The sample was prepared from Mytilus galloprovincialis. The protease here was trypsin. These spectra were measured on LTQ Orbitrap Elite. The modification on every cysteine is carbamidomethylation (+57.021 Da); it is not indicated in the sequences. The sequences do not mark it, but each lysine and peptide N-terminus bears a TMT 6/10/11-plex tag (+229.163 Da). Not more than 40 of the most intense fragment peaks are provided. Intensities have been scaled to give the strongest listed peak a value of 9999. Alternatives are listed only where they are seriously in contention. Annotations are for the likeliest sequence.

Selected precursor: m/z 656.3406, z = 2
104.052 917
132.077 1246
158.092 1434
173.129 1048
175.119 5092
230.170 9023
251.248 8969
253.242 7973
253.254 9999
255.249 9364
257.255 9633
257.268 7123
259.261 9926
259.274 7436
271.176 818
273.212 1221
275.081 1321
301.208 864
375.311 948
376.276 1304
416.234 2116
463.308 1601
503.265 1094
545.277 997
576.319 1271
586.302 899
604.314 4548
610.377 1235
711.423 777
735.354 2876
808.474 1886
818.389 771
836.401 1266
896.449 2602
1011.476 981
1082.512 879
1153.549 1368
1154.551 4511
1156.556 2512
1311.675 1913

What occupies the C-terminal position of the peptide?
R (arginine).

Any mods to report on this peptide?
No modification to report.

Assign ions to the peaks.
imm. M = 104.052; y1-NH3 = 158.092; y1 = 175.119; tag ion = 230.170; y2-NH3 = 271.176; a1 = 273.212; b1 = 301.208; b2 = 416.234; b3 = 503.265; a4 = 576.319; b4-H2O = 586.302; b4 = 604.314; b5 = 735.354; b6-H2O = 818.389; b6 = 836.401; y8 = 896.449; y9 = 1011.476; parent = 1311.675

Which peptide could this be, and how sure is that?
ADSTMTTSLR (0.99)

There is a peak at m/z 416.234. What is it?
The identity of the m/z 416.234 peak is b2: the first 2 residues (AD), charge 1+.

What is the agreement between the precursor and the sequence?
-2.8 ppm, based on a calculated m/z of 656.3424.

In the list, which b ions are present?
b1, b2, b3, b4, b5 and b6.